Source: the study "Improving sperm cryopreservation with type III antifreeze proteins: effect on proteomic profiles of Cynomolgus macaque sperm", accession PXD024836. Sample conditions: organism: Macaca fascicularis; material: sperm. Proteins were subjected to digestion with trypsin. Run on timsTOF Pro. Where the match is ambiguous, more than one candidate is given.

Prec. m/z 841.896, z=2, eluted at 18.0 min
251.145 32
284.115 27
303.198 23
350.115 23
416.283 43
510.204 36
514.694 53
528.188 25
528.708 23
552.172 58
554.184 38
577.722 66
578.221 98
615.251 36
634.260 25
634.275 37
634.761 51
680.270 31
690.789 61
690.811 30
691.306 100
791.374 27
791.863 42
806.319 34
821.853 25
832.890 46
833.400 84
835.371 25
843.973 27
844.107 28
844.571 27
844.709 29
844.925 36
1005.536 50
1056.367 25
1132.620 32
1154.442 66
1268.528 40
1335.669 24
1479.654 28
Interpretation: TC[+57.0215]SSDKDTC[+57.0215]VLLVGK (confidence 99%)
Share of listed intensity explained: 31%
Backbone bonds with an ion: 7 of 14
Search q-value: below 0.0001
Annotation:
303.198 → y3+
416.283 → y4+
528.188 → b9++
577.722 → b10++
634.275 → b11++
690.811 → b12++
791.374 → y14++
832.890 → precursor-H2O++
833.400 → precursor-NH3++
1132.620 → y10+
1154.442 → b10+
1479.654 → b13+